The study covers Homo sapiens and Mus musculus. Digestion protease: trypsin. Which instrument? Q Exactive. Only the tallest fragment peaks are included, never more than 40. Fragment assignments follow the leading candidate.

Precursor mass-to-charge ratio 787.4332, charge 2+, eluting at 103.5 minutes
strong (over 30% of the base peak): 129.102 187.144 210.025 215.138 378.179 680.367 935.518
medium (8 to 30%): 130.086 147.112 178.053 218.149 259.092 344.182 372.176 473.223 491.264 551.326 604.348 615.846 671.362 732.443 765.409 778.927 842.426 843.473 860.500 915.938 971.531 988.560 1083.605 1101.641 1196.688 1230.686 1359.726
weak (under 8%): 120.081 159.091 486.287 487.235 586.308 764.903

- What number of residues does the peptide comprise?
  It has 13 residues.

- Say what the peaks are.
  147.11 is y1 +K | 218.15 is y2 +A | 378.18 is y3 +C(+57.02) | 491.26 is y4 +L | 604.35 is y5 +I | 732.44 is y6 +K | 860.50 is y7 +Q | 988.56 is y8 +Q | 1101.64 is y9 +L | 551.33 is y9²⁺ | 1230.69 is y10 +E | 615.85 is y10²⁺ | 1359.73 is y11 +E | 680.37 is y11²⁺ | 215.14 is b2 +TI | 344.18 is b3 +E | 473.22 is b4 +E | 586.31 is b5 +L | 842.43 is b7 +QQ | 1083.61 is b9 +KI | 1196.69 is b10 +L | 129.10 is y1-H2O | 130.09 is y1-NH3 | 843.47 is y7-NH3 | 971.53 is y8-NH3 | 671.36 is y11-H2O²⁺ | 187.14 is a2 | 778.93 is p-NH3²⁺ | 259.09 is internal EE | 372.18 is internal IEE

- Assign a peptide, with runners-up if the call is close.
  TIEELQQKILC(+57.02)AK
Confidence: 99%
Competing matches: none

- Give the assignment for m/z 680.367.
  The peak at m/z 680.367 is the ion y11²⁺, which here means the last 11 residues (EELQQKILCAK), charge 2+.